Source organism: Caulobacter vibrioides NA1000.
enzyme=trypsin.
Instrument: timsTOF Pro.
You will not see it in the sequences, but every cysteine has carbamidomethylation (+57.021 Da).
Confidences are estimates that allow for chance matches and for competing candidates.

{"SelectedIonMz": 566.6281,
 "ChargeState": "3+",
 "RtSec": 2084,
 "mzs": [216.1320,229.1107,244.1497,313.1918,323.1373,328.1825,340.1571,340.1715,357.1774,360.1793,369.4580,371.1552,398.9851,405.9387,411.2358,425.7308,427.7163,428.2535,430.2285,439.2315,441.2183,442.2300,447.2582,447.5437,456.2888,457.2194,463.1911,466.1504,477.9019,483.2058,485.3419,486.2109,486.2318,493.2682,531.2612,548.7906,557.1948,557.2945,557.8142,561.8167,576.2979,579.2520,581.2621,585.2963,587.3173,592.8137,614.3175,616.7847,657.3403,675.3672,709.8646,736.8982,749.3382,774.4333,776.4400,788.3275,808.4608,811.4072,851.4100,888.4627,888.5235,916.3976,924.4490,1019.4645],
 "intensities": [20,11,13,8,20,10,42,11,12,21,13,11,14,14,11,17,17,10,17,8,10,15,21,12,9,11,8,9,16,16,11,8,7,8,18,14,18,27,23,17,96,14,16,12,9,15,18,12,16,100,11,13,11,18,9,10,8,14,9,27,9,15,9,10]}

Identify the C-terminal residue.
K, that is, lysine.

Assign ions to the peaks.
216.1320 → y2-H2O
328.1825 → b3
357.1774 → internal-VEGA
430.2285 → y4-NH3
439.2315 → internal-PQNV
442.2300 → internal-NVVE
447.2582 → y4
548.7906 → y10-NH3^2+
557.2945 → y10^2+
576.2979 → y5
585.2963 → b6
592.8137 → y11^2+
675.3672 → y6
774.4333 → y7
888.4627 → y8
924.4490 → b9

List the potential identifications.
DLVEGAPQNVVENVSK (secure, 99%)

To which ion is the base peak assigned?
m/z: 675.3672 | Ion: y6 | Description: the last 6 residues (VENVSK), charge 1+

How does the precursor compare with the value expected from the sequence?
The error is -0.4 ppm relative to the theoretical m/z of 566.6283.